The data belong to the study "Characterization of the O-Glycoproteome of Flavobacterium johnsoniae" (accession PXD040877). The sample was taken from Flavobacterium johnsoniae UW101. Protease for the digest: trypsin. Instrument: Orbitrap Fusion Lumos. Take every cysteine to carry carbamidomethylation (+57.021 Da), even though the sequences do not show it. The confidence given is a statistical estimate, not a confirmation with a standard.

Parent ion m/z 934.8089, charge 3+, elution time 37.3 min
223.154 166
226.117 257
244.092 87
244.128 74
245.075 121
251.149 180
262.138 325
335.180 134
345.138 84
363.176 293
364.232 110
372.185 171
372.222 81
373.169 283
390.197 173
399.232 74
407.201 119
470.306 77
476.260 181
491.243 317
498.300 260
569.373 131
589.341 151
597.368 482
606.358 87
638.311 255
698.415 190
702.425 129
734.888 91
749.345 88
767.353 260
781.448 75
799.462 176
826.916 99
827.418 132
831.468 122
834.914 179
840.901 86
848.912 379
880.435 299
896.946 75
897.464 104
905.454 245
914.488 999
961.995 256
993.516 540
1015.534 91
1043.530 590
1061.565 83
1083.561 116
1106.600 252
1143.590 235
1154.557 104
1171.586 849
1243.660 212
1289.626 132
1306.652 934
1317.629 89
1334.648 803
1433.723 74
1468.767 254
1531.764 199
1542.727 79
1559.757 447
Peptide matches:
#1 RELVVTTDEQYPQHILIEFTQDK (99%)
Error: -6.7 ppm; Share of listed intensity explained: 90%; Bonds covered: 18 of 22; Protein match: DUF3127 domain-containing protein (Fjoh_1594, A5FJI5); Position in protein: 23-45; Organism: Flavobacterium johnsoniae; Order not shown by the fragments: R1-L3, P12-Q13, D22-K23
Assigned peaks:
m/z 223.154: int. HI-CO
m/z 226.117: int. PQ
m/z 244.092: int. QD
m/z 244.128: y2-H2O
m/z 245.075: int. DE
m/z 251.149: int. HI
m/z 262.138: y2
m/z 345.138: int. TQD
m/z 363.176: int. PQH
m/z 364.232: int. HIL
m/z 372.185: y3-H2O
m/z 373.169: y3-NH3
m/z 390.197: y3
m/z 399.232: b3
m/z 470.306: a4
m/z 476.260: int. PQHI
m/z 491.243: y4
m/z 498.300: b4
m/z 569.373: a5
m/z 589.341: int. PQHIL
m/z 597.368: b5
m/z 638.311: y5
m/z 698.415: b6
m/z 702.425: int. PQHILI
m/z 734.888: y12++
m/z 749.345: y6-H2O
m/z 767.353: y6
m/z 781.448: b7-H2O
m/z 799.462: b7
m/z 848.912: b14++
m/z 880.435: y7
m/z 896.946: b15-NH3++
m/z 897.464: b8-NH3
m/z 905.454: b15++
m/z 914.488: b8
m/z 961.995: b16++
m/z 993.516: y8
m/z 1015.534: a9
m/z 1043.530: b9
m/z 1106.600: y9
m/z 1143.590: a10
m/z 1154.557: b10-NH3
m/z 1171.586: b10
m/z 1243.660: y10
m/z 1306.652: a11
m/z 1317.629: b11-NH3
m/z 1334.648: b11
m/z 1468.767: y12
m/z 1531.764: a13
m/z 1542.727: b13-NH3
m/z 1559.757: b13